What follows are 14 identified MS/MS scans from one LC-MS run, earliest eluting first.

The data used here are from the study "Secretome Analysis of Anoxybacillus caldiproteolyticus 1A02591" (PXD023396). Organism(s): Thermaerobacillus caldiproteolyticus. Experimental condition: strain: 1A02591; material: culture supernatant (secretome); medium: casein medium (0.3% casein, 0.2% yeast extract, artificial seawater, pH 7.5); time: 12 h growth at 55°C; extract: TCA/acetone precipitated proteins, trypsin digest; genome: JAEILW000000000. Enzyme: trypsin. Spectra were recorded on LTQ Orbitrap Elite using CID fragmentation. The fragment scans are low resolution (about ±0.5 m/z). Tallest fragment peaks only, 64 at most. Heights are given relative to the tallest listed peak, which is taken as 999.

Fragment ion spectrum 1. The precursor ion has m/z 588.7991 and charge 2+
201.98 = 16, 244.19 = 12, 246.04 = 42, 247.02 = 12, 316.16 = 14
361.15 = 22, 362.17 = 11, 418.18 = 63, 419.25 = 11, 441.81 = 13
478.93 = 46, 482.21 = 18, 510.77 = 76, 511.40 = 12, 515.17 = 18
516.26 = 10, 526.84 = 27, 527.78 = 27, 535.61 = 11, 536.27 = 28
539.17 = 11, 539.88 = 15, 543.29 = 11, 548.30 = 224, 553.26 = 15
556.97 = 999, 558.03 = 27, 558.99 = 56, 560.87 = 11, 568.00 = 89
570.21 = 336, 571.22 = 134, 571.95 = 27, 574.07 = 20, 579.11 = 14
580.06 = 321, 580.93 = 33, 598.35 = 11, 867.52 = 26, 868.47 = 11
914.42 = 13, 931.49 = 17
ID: RGRVEGM[Oxidation]EAR
Posterior probability: 0.90
Chemical formula: C45H81N19O16S; Explained intensity: 15%; Measured neutral mass: 1175.584 Da
Annotated peaks: p-H2O++ at 580.06 | y9++ at 510.77 | y2+ at 246.04

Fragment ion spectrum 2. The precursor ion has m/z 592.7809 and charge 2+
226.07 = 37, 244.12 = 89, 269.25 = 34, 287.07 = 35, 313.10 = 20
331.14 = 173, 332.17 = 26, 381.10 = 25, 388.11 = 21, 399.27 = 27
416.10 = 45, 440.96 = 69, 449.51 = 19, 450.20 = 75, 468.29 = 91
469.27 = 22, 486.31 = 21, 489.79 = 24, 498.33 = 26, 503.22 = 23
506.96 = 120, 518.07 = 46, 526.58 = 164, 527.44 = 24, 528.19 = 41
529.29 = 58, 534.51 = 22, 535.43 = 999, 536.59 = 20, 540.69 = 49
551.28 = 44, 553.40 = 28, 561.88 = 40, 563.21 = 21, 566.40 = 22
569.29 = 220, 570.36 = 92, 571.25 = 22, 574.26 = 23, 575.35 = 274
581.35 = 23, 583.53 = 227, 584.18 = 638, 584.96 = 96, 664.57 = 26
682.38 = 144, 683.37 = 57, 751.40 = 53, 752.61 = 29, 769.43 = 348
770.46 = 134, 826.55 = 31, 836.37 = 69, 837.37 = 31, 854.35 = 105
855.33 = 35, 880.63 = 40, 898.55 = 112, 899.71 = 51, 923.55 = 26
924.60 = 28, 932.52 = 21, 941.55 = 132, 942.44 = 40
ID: DGNESLTHSPK
Posterior probability: 0.99
Chemical formula: C48H77N15O20; Explained intensity: 65%; Measured neutral mass: 1183.547 Da
Annotated peaks: y10++ at 535.43 | p-H2O++ at 584.18 | y7+ at 769.43 | y5+ at 569.29 | y3+ at 331.14 | y6+ at 682.38 | y7+ isotope at 770.46 | y9++ at 506.96 | y8+ at 898.55 | b8+ at 854.35 | y5+ isotope at 570.36 | y4+ at 468.29 | y2+ at 244.12 | b8-H2O+ at 836.37 | y6+ isotope at 683.37 | y7-H2O+ at 751.40 | y8+ isotope at 899.71 | b4+ at 416.10 | y5-H2O+ at 551.28 | b8+ isotope at 855.33 | b3+ at 287.07 | b5+ at 503.22 | y4+ isotope at 469.27 | a4+ at 388.11

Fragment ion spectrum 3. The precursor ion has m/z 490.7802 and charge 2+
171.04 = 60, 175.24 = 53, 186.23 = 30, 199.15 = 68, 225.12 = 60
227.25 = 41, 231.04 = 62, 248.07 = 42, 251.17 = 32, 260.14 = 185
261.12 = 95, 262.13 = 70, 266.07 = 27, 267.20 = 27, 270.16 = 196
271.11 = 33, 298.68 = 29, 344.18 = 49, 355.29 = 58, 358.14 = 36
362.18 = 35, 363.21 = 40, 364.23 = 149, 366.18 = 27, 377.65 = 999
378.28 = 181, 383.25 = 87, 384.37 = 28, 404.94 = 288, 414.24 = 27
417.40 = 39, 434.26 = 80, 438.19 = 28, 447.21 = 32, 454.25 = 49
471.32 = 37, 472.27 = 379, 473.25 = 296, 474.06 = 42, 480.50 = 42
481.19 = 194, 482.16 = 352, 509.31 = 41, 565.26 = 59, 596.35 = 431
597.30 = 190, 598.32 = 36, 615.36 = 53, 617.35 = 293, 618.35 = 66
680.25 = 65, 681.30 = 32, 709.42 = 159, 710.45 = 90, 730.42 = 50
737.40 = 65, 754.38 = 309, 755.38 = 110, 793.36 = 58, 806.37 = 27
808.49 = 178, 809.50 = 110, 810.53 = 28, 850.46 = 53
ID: IIHEALER
Posterior probability: 0.95
Chemical formula: C43H73N13O13; Explained intensity: 37%; Measured neutral mass: 979.546 Da
Annotated peaks: y6++ at 377.65 | p-H2O++ at 482.16 | y6+ at 754.38 | y5+ at 617.35 | b3+ at 364.23 | y6+ isotope at 755.38 | a2+ at 199.15 | y5+ isotope at 618.35 | y6-NH3+ at 737.40 | y7-NH3+ at 850.46 | y1+ at 175.24 | b2+ at 227.25 | y3+ at 417.40 | y4-NH3+ at 471.32 | b7+ at 806.37

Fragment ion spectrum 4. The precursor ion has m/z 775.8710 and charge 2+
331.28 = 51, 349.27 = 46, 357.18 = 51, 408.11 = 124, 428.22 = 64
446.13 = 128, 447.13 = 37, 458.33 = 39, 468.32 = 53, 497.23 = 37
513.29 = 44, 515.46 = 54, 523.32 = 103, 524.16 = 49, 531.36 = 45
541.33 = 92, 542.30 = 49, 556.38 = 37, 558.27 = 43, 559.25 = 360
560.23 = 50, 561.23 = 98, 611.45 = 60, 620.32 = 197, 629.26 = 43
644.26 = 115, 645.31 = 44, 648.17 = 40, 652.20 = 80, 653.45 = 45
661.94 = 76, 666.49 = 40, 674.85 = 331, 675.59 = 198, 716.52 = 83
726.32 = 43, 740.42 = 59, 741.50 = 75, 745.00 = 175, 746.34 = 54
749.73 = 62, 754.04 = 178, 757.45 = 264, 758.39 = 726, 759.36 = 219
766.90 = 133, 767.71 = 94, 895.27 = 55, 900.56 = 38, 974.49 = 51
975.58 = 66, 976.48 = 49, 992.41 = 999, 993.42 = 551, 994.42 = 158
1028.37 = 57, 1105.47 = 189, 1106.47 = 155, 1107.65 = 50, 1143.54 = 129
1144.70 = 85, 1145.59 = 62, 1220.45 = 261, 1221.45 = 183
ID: TTKDLPNEEDFNK
Posterior probability: 0.99
Chemical formula: C66H103N17O26; Explained intensity: 53%; Measured neutral mass: 1549.727 Da
Annotated peaks: y8+ at 992.41 | y8+ isotope at 993.42 | b5+ at 559.25 | y11++ at 674.85 | y10+ at 1220.45 | y9+ at 1105.47 | y10+ isotope at 1221.45 | y9+ isotope at 1106.47 | p-H2O++ at 766.90 | b10+ at 1143.54 | b4+ at 446.13 | y3+ at 408.11 | y4+ at 523.32 | b5-H2O+ at 541.33 | b10+ isotope at 1144.70 | y12-H2O++ at 716.52 | y5+ at 652.20 | b4-H2O+ at 428.22 | b9+ at 1028.37 | y7+ at 895.27 | b3+ at 331.28 | b5+ isotope at 560.23 | y4+ isotope at 524.16 | a5+ at 531.36 | b4+ isotope at 447.13

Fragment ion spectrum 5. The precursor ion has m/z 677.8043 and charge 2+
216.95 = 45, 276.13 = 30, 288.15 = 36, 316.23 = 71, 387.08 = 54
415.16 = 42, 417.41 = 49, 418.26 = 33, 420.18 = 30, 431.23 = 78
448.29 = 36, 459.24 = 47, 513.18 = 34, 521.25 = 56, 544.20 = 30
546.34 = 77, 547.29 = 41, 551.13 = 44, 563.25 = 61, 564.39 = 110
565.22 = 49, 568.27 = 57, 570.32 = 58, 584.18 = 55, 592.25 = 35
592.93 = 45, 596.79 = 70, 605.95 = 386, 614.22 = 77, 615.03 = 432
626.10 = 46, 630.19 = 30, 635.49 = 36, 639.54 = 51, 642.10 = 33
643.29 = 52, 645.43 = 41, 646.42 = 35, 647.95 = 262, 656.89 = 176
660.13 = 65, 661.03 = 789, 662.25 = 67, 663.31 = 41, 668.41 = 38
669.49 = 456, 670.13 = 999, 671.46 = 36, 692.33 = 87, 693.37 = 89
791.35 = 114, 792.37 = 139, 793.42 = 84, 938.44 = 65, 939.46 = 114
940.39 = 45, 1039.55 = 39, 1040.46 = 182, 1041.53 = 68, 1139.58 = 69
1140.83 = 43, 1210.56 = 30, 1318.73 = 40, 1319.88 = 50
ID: SEVTFVEDGDEK
Posterior probability: 0.99
Chemical formula: C57H87N13O25; Explained intensity: 16%; Measured neutral mass: 1353.594 Da
Annotated peaks: b7+ at 792.37 | y7+ at 791.35 | b5+ at 564.39 | y6+ at 692.33 | b7+ isotope at 793.42 | y4-NH3+ at 431.23 | b5-H2O+ at 546.34 | b3+ at 316.23 | y8+ at 938.44 | y5+ at 563.25 | b5+ isotope at 565.22 | b6-H2O+ at 645.43 | y9+ at 1039.55 | a3+ at 288.15 | y4+ at 448.29 | y2+ at 276.13

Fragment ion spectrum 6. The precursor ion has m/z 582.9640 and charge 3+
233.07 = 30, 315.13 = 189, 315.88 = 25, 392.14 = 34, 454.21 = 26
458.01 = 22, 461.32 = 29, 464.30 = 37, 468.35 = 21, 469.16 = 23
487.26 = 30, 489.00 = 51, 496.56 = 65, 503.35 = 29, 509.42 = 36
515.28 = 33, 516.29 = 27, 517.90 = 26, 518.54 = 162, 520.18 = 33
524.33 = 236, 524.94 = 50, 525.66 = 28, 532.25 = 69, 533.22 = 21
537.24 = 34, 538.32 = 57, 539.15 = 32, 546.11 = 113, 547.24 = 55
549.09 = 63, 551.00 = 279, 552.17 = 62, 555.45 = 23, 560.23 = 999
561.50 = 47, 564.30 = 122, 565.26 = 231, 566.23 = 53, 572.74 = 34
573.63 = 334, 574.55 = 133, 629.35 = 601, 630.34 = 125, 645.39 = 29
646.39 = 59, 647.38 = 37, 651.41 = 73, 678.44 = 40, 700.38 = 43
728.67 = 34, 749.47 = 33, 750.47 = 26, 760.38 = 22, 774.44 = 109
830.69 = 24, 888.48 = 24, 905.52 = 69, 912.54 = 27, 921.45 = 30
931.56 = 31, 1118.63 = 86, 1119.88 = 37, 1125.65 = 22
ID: IHGETIPLDAAPGGENR
Posterior probability: 0.90
Chemical formula: C74H119N23O26; Explained intensity: 50%; Measured neutral mass: 1745.870 Da
Annotated peaks: b11++ at 560.23 | y6+ at 629.35 | b11-H2O++ at 551.00 | b10++ at 524.33 | y6++ at 315.13 | y6+ isotope at 630.34 | b11+ at 1118.63 | b6+ at 651.41 | y5+ at 532.25 | b5+ at 538.32 | y7+ at 700.38 | y5+ isotope at 533.22

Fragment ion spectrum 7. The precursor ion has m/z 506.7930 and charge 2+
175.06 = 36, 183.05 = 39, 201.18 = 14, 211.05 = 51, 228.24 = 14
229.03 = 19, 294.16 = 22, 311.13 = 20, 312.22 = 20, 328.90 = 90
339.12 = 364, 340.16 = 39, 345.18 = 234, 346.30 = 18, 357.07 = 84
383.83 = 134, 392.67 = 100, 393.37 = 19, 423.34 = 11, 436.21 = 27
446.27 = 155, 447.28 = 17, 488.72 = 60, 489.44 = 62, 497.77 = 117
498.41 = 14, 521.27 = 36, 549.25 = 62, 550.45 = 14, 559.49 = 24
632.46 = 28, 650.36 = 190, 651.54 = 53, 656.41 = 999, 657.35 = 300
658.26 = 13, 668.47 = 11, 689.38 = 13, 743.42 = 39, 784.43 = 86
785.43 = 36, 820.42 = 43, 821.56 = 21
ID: EVQPLTGLR
Posterior probability: 0.99
Chemical formula: C44H77N13O14; Explained intensity: 85%; Measured neutral mass: 1011.571 Da
Annotated peaks: y6+ at 656.41 | b3-H2O+ at 339.12 | y6+ isotope at 657.35 | y3+ at 345.18 | b6-H2O+ at 650.36 | y4+ at 446.27 | y7-H2O++ at 383.83 | p-H2O++ at 497.77 | y7++ at 392.67 | y6++ at 328.90 | y7+ at 784.43 | b3+ at 357.07 | b5-H2O+ at 549.25 | b6-H2O+ isotope at 651.54 | b2-H2O+ at 211.05 | b8-H2O+ at 820.42 | y7+ isotope at 785.43 | y1+ at 175.06 | b4-H2O+ at 436.21 | b8-H2O+ isotope at 821.56 | y4+ isotope at 447.28

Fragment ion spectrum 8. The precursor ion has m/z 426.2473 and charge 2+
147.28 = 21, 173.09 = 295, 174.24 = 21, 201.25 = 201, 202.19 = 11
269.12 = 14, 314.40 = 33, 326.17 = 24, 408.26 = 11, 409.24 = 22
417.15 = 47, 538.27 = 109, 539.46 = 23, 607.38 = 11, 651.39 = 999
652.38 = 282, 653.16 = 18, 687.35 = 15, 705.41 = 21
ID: SLLEYVK
Posterior probability: 0.98
Chemical formula: C40H66N8O12; Explained intensity: 96%; Measured neutral mass: 850.480 Da
Annotated peaks: y5+ at 651.39 | a2+ at 173.09 | y5+ isotope at 652.38 | b2+ at 201.25 | y4+ at 538.27 | p-H2O++ at 417.15 | b3+ at 314.40 | y5++ at 326.17 | y4+ isotope at 539.46 | y3+ at 409.24 | y1+ at 147.28 | b6+ at 705.41 | b6-H2O+ at 687.35

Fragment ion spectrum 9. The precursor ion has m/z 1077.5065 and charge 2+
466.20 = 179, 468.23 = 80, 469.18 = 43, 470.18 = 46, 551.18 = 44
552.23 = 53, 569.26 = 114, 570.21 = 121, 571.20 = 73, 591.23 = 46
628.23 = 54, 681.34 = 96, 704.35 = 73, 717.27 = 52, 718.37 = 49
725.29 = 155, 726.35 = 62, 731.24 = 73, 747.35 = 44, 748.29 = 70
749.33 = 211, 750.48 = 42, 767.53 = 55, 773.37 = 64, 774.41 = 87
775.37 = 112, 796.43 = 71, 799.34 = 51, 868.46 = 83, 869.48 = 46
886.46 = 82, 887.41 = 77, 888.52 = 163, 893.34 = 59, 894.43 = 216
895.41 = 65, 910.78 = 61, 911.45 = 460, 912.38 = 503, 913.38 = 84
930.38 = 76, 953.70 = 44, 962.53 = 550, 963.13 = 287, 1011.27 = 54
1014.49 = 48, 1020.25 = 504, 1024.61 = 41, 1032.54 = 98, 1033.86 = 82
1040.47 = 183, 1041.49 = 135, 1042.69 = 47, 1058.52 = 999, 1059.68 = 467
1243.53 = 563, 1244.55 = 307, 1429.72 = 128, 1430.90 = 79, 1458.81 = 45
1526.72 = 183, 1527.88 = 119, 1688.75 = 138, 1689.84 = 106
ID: DDLQRPADLYLEGSDQYR
Posterior probability: 0.99
Chemical formula: C92H140N26O34; Explained intensity: 41%; Measured neutral mass: 2152.998 Da
Annotated peaks: y10+ at 1243.53 | y16++ at 962.53 | y17++ at 1020.25 | b8+ at 911.45 | y10+ isotope at 1244.55 | b8-NH3+ at 894.43 | y13+ at 1526.72 | y3+ at 466.20 | y6+ or b6+ at 725.29 | b15+ at 1688.75 | b12+ or y12+ at 1429.72 | y13+ isotope at 1527.88 | b15+ isotope at 1689.84 | b7+ at 796.43 | b8-NH3+ isotope at 895.41 | b8-H2O+ at 893.34 | b5+ at 628.23 | b9+ at 1024.61

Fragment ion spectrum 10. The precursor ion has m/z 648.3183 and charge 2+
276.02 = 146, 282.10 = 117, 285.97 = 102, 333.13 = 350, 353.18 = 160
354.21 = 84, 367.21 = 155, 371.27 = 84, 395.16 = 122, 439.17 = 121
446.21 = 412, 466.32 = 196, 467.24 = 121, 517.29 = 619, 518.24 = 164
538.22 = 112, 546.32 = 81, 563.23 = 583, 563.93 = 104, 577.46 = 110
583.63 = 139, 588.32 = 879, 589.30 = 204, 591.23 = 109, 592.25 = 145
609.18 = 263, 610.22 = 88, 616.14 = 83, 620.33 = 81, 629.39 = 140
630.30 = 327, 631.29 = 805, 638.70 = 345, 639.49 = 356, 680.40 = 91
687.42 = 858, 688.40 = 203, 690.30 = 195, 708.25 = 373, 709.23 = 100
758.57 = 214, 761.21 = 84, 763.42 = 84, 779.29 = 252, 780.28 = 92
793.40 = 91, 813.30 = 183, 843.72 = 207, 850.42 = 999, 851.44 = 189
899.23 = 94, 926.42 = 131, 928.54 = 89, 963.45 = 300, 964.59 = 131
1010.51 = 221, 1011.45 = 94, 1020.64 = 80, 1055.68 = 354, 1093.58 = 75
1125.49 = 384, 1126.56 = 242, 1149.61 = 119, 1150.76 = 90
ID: GIDC[Carbamidomethyl]YVAALGEK
Posterior probability: 0.99
Chemical formula: C56H90N14O19S; Explained intensity: 63%; Measured neutral mass: 1294.622 Da
Annotated peaks: y8+ at 850.42 | y6+ at 588.32 | y7+ at 687.42 | y5+ at 517.29 | y10++ at 563.23 | y4+ at 446.21 | y10+ at 1125.49 | b6+ at 708.25 | p-H2O++ at 639.49 | y3+ at 333.13 | b9+ at 963.45 | b5+ at 609.18 | b7+ at 779.29 | y10+ isotope at 1126.56 | y9+ at 1010.51 | y6+ isotope at 589.30 | y7+ isotope at 688.40 | b6-H2O+ at 690.30 | y8+ isotope at 851.44 | y5+ isotope at 518.24 | y2+ at 276.02 | b9+ isotope at 964.59 | b11+ at 1149.61 | b5-H2O+ at 591.23 | b6+ isotope at 709.23 | y9+ isotope at 1011.45 | b7+ isotope at 780.28 | b11+ isotope at 1150.76 | b5+ isotope at 610.22 | b7-H2O+ at 761.21

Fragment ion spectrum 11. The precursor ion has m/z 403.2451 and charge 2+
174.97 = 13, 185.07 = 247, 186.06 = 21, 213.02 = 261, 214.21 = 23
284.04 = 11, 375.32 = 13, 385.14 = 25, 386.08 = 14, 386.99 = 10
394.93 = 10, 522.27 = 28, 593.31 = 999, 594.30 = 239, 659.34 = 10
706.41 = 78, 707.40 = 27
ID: VLADFLK
Posterior probability: 0.99
Chemical formula: C39H64N8O10; Explained intensity: 93%; Measured neutral mass: 804.476 Da
Annotated peaks: y5+ at 593.31 | b2+ at 213.02 | a2+ at 185.07 | y5+ isotope at 594.30 | y6+ at 706.41 | y4+ at 522.27 | y6+ isotope at 707.40 | b6+ at 659.34

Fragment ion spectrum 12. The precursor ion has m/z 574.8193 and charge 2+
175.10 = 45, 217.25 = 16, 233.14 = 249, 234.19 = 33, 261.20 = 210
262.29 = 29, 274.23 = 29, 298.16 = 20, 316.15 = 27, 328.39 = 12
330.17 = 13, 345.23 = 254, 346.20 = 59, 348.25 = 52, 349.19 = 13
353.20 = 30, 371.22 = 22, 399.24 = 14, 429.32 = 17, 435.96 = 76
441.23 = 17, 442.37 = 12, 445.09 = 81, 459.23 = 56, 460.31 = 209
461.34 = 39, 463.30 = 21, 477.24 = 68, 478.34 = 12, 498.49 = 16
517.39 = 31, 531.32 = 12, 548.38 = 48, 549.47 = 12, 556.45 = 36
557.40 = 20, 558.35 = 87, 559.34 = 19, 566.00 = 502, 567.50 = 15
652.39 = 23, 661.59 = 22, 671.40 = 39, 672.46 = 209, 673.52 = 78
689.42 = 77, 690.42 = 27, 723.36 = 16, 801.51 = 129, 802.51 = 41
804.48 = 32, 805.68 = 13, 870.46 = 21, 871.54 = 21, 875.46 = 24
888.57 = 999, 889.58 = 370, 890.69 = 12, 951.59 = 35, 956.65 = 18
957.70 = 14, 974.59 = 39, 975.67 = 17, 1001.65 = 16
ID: FLSEVIDAVR
Posterior probability: 0.99
Chemical formula: C52H85N13O16; Explained intensity: 85%; Measured neutral mass: 1147.624 Da
Annotated peaks: y8+ at 888.57 | p-H2O++ at 566.00 | y8+ isotope at 889.58 | y3+ at 345.23 | a2+ at 233.14 | b2+ at 261.20 | y4+ at 460.31 | y6+ at 672.46 | y7+ at 801.51 | b5-H2O+ at 558.35 | y8++ at 445.09 | y6+ isotope at 673.52 | b6+ at 689.42 | b4+ at 477.24 | b4-H2O+ at 459.23 | b3+ at 348.25 | a5+ at 548.38 | y1+ at 175.10 | y7+ isotope at 802.51 | y4+ isotope at 461.34 | b9+ at 974.59 | b6-H2O+ at 671.40 | y5-NH3+ at 556.45 | b7+ at 804.48 | y2+ at 274.23 | b6+ isotope at 690.42 | b8+ at 875.46 | y8-H2O+ at 870.46 | b5-H2O+ isotope at 559.34 | b9+ isotope at 975.67 | b4+ isotope at 478.34

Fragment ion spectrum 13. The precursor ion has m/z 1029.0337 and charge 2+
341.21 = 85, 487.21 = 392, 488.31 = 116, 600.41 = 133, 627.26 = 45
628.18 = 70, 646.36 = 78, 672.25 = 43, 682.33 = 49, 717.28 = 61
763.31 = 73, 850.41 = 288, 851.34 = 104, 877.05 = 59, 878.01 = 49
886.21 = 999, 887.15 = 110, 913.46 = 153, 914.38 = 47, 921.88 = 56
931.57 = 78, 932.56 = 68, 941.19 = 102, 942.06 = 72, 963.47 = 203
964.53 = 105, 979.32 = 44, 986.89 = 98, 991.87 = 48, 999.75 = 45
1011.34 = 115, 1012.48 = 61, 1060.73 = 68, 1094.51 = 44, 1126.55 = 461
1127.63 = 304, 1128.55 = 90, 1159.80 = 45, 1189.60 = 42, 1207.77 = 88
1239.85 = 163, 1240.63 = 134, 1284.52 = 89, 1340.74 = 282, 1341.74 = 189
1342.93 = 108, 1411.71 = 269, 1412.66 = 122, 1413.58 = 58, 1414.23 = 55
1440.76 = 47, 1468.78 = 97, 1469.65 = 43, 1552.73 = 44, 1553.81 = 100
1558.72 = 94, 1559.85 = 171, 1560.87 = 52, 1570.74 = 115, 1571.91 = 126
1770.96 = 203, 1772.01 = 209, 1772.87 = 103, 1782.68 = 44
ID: TGQPDFATIYISYIPDKK
Posterior probability: 0.99
Chemical formula: C96H145N21O29; Explained intensity: 71%; Measured neutral mass: 2056.053 Da
Annotated peaks: y15++ at 886.21 | y9+ at 1126.55 | y4+ at 487.21 | y9+ isotope at 1127.63 | y7+ at 850.41 | y11+ at 1340.74 | y12+ at 1411.71 | y15+ isotope at 1772.01 | y15+ at 1770.96 | y8+ at 963.47 | y11+ isotope at 1341.74 | y10+ at 1239.85 | b9-H2O+ at 913.46 | y5+ at 600.41 | b14+ isotope at 1571.91 | y12+ isotope at 1412.66 | y4+ isotope at 488.31 | b14+ at 1570.74 | y8+ isotope at 964.53 | y7+ isotope at 851.34 | y16-H2O++ at 941.19 | y13+ at 1558.72 | b6+ at 646.36 | b9+ at 931.57 | y6+ at 763.31 | b6-H2O+ at 628.18 | b7+ at 717.28 | y15-H2O++ at 877.05 | b13-NH3+ at 1440.76 | b16+ at 1782.68 | b10+ at 1094.51 | b14-H2O+ at 1552.73 | b11-H2O+ at 1189.60

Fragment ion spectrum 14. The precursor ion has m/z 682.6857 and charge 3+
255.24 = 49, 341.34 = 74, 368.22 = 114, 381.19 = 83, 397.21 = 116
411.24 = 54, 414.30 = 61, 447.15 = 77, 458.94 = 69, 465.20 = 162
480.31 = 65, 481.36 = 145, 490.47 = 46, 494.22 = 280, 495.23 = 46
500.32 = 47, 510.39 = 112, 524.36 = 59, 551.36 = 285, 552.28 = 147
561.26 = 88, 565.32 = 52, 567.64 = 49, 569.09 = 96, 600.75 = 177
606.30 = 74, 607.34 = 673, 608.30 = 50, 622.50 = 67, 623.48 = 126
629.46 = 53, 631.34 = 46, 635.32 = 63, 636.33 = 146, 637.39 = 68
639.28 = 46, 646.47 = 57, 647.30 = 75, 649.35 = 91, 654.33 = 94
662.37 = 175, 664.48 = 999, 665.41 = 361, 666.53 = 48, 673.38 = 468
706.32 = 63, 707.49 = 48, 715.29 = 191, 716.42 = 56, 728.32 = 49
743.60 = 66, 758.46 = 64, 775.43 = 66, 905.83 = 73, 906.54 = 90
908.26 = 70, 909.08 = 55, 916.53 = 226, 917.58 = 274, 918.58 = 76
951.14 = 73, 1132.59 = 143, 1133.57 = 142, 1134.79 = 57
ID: IVAEGADAAEAMAALTETLAK
Posterior probability: 0.90
Chemical formula: C87H148N22O32S; Explained intensity: 18%; Measured neutral mass: 2045.035 Da
Annotated peaks: y11-H2O++ at 551.36 | y9+ or y19++ at 917.58 | b13++ at 600.75 | y6+ at 662.37 | b14++ at 636.33 | y5+ at 561.26 | y7+ at 775.43 | b16++ at 743.60 | y7-NH3+ at 758.46 | y4-H2O+ at 414.30 | b12++ at 565.32